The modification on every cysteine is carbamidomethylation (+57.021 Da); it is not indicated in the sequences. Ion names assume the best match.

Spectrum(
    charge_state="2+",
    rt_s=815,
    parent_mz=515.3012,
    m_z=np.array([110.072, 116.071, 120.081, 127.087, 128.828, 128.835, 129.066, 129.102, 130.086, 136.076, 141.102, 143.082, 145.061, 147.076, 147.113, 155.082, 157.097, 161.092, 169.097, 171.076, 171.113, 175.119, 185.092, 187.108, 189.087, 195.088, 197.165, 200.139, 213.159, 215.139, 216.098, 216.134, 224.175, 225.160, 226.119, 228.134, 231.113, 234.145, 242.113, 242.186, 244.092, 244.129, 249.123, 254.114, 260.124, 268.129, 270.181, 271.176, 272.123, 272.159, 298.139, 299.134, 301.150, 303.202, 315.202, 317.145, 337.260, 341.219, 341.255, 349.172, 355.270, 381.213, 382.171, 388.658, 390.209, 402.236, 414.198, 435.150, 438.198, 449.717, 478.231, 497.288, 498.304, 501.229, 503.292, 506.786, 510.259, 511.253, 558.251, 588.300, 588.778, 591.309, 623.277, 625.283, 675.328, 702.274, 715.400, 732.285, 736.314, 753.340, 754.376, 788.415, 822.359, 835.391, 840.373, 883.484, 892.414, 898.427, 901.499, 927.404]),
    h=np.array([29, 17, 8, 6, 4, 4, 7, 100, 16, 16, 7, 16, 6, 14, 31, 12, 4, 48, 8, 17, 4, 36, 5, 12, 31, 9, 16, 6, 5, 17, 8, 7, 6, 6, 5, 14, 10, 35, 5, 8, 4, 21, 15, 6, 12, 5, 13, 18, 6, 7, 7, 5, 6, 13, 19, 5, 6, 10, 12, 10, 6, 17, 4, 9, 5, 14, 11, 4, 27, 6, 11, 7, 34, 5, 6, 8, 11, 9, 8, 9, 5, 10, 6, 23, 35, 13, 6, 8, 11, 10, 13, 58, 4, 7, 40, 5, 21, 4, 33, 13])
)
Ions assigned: 147.113 y1; 315.202 y3; 402.236 y4; 588.300 y6; 675.328 y7; 788.415 y8; 901.499 y9; 242.186 b2; 355.270 b3; 715.400 b7; 883.484 b9; 129.102 y1-H2O; 130.086 y1-NH3; 200.139 y2-H2O; 224.175 b2-H2O; 225.160 b2-NH3; 337.260 b3-H2O; 506.786 precursor-NH3^2+
Ranked matches:
* KLISGESPAK (99%)
Mods: none
Theoretical neutral mass: 1028.5866 Da
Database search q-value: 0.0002
From protein: Inorganic pyrophosphatase (A0A0F7SJ82)
Position in protein: 229-238
Taxon: Phaffia rhodozyma
Neutral mass: 1028.588 Da
Order not fixed by the main ion series: G5-E6, P8-A9
Probably mixed in: TSSQDEFSK, 2+, precursor 514.73. Ions: 189.087 b2; 234.145 y2; 381.213 y3; 510.259 y4; 625.283 y5; 753.340 y6; 840.373 y7; 927.404 y8

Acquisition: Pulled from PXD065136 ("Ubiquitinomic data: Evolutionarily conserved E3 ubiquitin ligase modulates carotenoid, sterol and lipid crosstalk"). In terms of species, the sample is from Phaffia rhodozyma. The sample: strain: CBS 6938; material: cells; time: 12 h culture; extract: K-ε-GG ubiquitin remnant peptide enrichment. For digestion, trypsin was used. MS2 spectra: HCD, acquired on Q Exactive HF-X.